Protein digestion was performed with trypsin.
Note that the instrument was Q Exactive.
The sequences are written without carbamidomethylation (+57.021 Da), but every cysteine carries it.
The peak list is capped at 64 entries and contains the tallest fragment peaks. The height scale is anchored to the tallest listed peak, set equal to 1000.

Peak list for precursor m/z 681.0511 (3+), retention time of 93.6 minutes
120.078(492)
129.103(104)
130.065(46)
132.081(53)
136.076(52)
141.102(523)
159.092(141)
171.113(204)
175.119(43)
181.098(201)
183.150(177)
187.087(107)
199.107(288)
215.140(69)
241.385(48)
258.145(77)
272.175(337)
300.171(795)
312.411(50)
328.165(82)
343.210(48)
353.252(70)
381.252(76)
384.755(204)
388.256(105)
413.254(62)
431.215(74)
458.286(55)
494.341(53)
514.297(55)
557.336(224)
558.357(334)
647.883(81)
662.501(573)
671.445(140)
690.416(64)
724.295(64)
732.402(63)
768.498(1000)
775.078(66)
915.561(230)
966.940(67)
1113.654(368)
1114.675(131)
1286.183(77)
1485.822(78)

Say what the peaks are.
388.26: y3 +LQK; 558.36: y5 +GI; 671.45: y6 +I; 768.50: y7 +P; 384.76: y7^2; 915.56: y8 +F; 458.29: y8^2; 1113.65: y10 +PT; 557.34: y10^2; 300.17: b2 +LW; 413.25: b3 +I; 514.30: b4 +T; 129.10: y1-H2O; 258.15: y2-NH3; 647.88: y12-NH3^2; 272.18: a2; 171.11: int. IG; 181.10: int. PT-H2O; 199.11: int. PT; 215.14: int. IT; 381.25: int. PIGI; 431.22: int. ITTD; 120.08: F immonium; 159.09: W immonium

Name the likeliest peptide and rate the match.
LWITTDPTPTFPIGILQK [very strong]

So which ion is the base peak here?
The identity of the m/z 768.498 peak is y7: the last 7 residues (PIGILQK), charge 1+.